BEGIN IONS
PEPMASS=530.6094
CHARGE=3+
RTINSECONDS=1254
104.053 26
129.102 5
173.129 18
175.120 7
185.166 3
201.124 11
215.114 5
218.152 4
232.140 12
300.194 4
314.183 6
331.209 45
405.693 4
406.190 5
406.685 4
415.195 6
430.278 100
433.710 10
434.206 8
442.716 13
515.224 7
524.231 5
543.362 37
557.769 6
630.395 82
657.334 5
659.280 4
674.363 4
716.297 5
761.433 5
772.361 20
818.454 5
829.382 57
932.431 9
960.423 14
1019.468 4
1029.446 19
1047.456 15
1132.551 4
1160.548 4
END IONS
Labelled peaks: 430.278 (y4); 630.395 (y6); 829.382 (b8); 331.209 (y3); 543.362 (y5); 104.053 (Imm-M); 772.361 (b7); 1029.446 (b10-H2O); 1047.456 (b10); 960.423 (b9); 232.140 (y2); 201.124 (a2); 932.431 (a9); 515.224 (b10-H2O++); 175.120 (y1); 415.195 (b8++); 314.183 (y3-NH3); 215.114 (y2-NH3); 406.190 (b8-H2O++); 524.231 (b10++); 657.334 (b6); 761.433 (y7); 818.454 (y8); 300.194 (int SIV); 1132.551 (a11); 406.685 (b8-NH3++); 1160.548 (b11)
Ranked matches:
* LDRNTGN[+0.9840]GMSIVVGR [95%]
Chemical formula: C64H112N22O23S
Theoretical neutral mass: 1588.7991 Da
Precursor mass error: +4.5 ppm
Organism: Methanococcus maripaludis
Observed mass: 1588.806 Da

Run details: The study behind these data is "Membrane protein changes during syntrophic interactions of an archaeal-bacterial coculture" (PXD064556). The study's record names Nitratidesulfovibrio vulgaris str. Hildenborough and Methanococcus maripaludis S2. Sample conditions: treatment: monoculture; material: whole cells; medium: CCMA medium, anaerobic, 37 °C; time: stationary phase. Enzyme used for proteolysis: trypsin. MS/MS on Orbitrap Exploris 480, fragmentation by HCD.